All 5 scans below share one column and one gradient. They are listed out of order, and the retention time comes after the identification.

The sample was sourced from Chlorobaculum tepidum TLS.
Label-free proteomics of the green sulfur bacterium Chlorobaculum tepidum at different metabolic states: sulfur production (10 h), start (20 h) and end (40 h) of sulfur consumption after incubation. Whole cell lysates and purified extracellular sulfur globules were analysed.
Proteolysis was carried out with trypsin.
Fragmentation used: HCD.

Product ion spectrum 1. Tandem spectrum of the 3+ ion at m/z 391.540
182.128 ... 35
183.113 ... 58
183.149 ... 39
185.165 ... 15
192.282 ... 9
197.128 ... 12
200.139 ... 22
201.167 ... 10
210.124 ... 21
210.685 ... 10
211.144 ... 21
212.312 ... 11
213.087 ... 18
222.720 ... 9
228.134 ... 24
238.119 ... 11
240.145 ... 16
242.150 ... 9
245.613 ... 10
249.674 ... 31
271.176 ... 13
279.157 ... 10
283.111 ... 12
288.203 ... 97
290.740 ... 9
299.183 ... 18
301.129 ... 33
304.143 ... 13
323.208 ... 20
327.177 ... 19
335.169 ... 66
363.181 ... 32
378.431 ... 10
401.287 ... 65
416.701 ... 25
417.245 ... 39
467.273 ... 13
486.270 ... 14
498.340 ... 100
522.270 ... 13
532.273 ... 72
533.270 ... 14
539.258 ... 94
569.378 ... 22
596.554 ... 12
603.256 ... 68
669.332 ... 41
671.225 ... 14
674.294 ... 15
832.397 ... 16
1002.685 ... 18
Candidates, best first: {"QVIYHDELR": 0.99}
Ions assigned: 200.139 [a2], 210.124 [b2-18], 228.134 [b2], 271.176 [y2-17], 288.203 [y2], 323.208 [b3-18], 335.169 [y5(2+)], 416.701 [y6(2+)], 417.245 [y3], 486.270 [b4-18], 532.273 [y4], 669.332 [y5], 832.397 [y6]
Probably co-isolated: RM[Oxidation]SPDAPIIR [z=3] - 304.143 [b2], 401.287 [y3], 498.340 [y4], 569.378 [y5], 603.256 [b5], 674.294 [b6]
Retention time: 63.4 min

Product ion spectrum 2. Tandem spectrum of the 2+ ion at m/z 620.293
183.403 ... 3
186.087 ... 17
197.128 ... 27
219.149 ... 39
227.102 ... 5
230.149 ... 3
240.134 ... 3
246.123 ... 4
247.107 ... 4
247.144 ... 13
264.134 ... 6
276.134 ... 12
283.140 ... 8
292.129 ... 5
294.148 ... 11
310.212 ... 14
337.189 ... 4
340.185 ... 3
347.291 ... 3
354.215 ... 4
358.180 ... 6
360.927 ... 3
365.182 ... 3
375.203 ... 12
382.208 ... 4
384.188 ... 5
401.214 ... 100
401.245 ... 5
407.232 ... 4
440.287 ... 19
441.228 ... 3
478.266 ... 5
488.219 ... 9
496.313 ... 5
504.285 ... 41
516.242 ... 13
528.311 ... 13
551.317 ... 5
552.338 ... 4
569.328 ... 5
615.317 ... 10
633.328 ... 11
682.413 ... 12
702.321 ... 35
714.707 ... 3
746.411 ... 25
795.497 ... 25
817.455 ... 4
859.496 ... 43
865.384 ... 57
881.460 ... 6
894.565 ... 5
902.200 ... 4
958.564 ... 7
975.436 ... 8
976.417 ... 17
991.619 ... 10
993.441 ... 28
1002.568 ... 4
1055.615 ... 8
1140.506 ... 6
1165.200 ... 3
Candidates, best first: {"VFQYWDPER": 0.99}
Ions assigned: 219.149 [a2], 227.102 [int PE], 247.144 [b2], 264.134 [int QY-28], 276.134 [int FQ], 292.129 [int QY], 358.180 [b3-17], 375.203 [b3], 384.188 [y3-17], 401.214 [y3], 488.219 [y7-18(2+)], 516.242 [y4], 702.321 [y5], 865.384 [y6], 975.436 [y7-18], 976.417 [y7-17], 993.441 [y7], 1140.506 [y8]
Probably co-isolated: ANPVLLEPIM[Oxidation]K [z=2] - 186.087 [b2], 283.140 [b3], 294.148 [y2], 382.208 [b4], 407.232 [y3], 504.285 [y4], 633.328 [y5], 746.411 [y6], 859.496 [y7], 958.564 [y8], 1055.615 [y9]
Retention time: 107.5 min

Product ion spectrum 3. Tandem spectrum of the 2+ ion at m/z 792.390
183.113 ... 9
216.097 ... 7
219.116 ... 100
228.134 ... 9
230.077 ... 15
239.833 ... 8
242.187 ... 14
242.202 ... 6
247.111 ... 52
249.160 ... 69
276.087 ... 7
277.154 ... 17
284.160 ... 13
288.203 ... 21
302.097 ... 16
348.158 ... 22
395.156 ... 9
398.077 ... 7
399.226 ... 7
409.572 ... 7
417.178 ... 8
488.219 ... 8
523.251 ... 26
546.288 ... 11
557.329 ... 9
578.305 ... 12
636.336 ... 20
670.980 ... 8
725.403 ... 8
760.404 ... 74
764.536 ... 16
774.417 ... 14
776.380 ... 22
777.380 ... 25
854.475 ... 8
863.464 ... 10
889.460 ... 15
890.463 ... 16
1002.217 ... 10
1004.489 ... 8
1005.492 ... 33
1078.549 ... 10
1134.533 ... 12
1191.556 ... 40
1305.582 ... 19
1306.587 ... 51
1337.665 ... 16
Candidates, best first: {"M[Oxidation]VTSANTGAVLKNDF": 0.99}
Ions assigned: 183.113 [b2-64], 219.116 [a2], 228.134 [int GAV], 247.111 [b2], 284.160 [b3-64], 348.158 [b3], 395.156 [y3], 417.178 [b4-18], 488.219 [b5-18], 523.251 [y4], 636.336 [y5], 863.464 [y8], 1078.549 [y10], 1337.665 [y13]
Retention time: 97.7 min

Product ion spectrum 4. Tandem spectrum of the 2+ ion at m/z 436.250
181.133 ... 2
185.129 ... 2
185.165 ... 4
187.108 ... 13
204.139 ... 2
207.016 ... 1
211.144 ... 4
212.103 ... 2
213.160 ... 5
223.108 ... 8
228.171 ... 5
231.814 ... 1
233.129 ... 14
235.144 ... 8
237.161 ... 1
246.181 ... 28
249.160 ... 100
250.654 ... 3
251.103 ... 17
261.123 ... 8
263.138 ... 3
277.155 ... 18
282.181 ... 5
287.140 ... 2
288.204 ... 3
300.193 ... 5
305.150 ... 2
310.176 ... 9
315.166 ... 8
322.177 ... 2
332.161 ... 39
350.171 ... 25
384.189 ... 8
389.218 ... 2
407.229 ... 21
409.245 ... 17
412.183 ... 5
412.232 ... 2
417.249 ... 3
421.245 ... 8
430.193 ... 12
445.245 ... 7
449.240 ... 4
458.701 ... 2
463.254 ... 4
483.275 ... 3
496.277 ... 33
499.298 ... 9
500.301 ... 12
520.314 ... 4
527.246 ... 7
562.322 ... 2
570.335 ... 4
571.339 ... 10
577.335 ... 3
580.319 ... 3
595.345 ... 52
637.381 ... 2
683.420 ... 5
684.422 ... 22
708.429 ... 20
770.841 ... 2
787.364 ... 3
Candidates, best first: {"YLVSYVK": 0.99}
Ions assigned: 185.165 [int LV-28], 187.108 [int VS], 213.160 [int LV], 223.108 [int SY-28], 228.171 [y2-18], 235.144 [int YV-28], 246.181 [y2], 249.160 [a2], 251.103 [int SY], 263.138 [int YV], 277.155 [b2], 282.181 [int LVS-18], 300.193 [int LVS], 332.161 [int VSY-18], 350.171 [int VSY], 409.245 [y3], 445.245 [b4-18], 449.240 [int VSYV], 463.254 [b4], 496.277 [y4], 577.335 [y5-18], 595.345 [y5], 708.429 [y6]
Probably co-isolated: KADDPPYLPYK [z=3] - 310.176 [y2], 315.166 [b3], 407.229 [y3], 430.193 [b4], 520.314 [y4], 527.246 [b5], 787.364 [b7]
Retention time: 81.0 min

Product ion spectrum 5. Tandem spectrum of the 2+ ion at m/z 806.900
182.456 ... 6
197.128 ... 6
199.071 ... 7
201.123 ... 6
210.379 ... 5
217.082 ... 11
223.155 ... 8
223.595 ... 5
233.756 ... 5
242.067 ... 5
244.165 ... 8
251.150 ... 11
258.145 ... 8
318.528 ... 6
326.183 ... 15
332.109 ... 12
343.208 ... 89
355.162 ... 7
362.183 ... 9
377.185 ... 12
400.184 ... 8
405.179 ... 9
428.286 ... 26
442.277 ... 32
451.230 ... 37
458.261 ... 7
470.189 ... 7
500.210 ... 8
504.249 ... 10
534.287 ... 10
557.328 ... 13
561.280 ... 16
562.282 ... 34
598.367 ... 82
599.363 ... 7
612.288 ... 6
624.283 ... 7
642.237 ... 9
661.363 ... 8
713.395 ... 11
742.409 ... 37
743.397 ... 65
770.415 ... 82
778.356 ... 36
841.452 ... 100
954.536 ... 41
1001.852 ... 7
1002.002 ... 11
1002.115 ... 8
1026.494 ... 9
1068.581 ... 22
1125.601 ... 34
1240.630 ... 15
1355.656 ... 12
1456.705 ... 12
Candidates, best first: {"GVTDDGNLAGDGVVPAR": 0.99}
Ions assigned: 197.128 [int VP], 199.071 [int TD-18], 201.123 [int VT], 217.082 [int TD], 258.145 [b3], 326.183 [y3-17], 332.109 [int TDD], 343.208 [y3], 355.162 [b4-18], 400.184 [int DGNL], 442.277 [y4], 470.189 [b5-18], 598.367 [y6], 642.237 [b7-17], 713.395 [y7], 770.415 [y8], 841.452 [y9], 954.536 [y10], 1068.581 [y11], 1125.601 [y12], 1240.630 [y13], 1355.656 [y14], 1456.705 [y15]
Retention time: 85.3 min